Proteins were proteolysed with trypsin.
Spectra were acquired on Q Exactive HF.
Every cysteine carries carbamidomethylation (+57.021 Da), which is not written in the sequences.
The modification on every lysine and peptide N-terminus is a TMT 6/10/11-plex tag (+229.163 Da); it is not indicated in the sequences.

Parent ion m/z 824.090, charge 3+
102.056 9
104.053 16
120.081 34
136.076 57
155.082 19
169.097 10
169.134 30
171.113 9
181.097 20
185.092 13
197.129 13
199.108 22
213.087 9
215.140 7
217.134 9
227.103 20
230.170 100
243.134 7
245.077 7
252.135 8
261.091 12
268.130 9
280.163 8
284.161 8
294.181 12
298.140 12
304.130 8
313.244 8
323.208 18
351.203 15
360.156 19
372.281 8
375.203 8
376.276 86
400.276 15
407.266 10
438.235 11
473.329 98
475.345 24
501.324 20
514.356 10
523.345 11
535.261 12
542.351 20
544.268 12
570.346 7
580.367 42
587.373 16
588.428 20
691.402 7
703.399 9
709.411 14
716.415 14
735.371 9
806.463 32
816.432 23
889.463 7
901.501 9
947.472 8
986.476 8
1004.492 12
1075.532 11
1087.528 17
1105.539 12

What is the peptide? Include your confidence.
GITW[Oxidation]GEDTLMEYLENPK
Conf.: very likely

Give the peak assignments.
102.06: imm. E
104.05: imm. M
136.08: imm. Y
230.17: cleaved tag
372.28: a2
376.28: y1
400.28: b2
473.33: y2
501.32: b3
570.35: y3-NH3
587.37: y3
703.40: b4
716.42: y4
889.46: b6
986.48: b7-H2O
1004.49: b7
1087.53: b8-H2O
1105.54: b8

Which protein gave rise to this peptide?
Cytochrome c, somatic (Cycs, P62897), residues 57 to 73.

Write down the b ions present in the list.
b2, b3, b4, b6, b7 and b8.

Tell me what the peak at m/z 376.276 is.
The ion y1 gives the peak at m/z 376.276; it corresponds to the last residue (K), charge 1+.

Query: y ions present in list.
y1, y2, y3 and y4.